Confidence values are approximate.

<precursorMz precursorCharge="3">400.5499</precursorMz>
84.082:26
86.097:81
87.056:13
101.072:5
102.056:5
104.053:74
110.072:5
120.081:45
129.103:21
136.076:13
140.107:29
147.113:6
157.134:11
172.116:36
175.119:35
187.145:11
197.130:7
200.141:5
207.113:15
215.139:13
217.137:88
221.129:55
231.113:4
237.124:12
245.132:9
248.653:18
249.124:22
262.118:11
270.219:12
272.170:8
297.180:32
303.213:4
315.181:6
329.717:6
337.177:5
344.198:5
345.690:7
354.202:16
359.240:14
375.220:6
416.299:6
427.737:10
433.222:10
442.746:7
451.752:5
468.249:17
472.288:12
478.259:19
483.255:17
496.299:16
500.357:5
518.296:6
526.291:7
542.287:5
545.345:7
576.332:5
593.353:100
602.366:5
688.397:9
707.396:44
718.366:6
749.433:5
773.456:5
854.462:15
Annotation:
86.10,imm(L/I)
87.06,imm(N)
104.05,imm(M)
110.07,imm(H)
120.08,imm(F)
175.12,y1+
187.15,int(LT-CO)
197.13,int(LT-H2O)
215.14,int(LT)
217.14,a2+
221.13,int(TF-CO)
231.11,int(TF-H2O)
245.13,b2+
248.65,y3++
249.12,int(TF)
262.12,int(FN)
297.18,y4++
345.69,y5-NH3++
354.20,y5++
359.24,y2+
427.74,y6++
478.26,y7++
496.30,y3+
526.29,y8-NH3++
576.33,y4-NH3+
593.35,y4+
707.40,y5+
854.46,y6+
Matches:
* MLTFNPHK[+56.0262]R	fairly confident, 90%
Mods: propionylation on K8
Theoretical neutral mass: 1198.6281 Da
Intensity explained: 68%
Observed mass: 1198.628 Da

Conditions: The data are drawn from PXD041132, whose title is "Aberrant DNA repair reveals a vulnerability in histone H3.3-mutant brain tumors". This one is from Homo sapiens. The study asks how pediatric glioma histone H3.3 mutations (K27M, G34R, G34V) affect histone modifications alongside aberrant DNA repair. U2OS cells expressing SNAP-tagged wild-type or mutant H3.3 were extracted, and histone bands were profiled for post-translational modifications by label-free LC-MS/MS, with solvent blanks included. Sample details: strain: U2OS; material: cells (histone gel bands from total extract). The sample was digested using trypsin. Mass spectrometer: Q Exactive HF. Fragmentation method: HCD.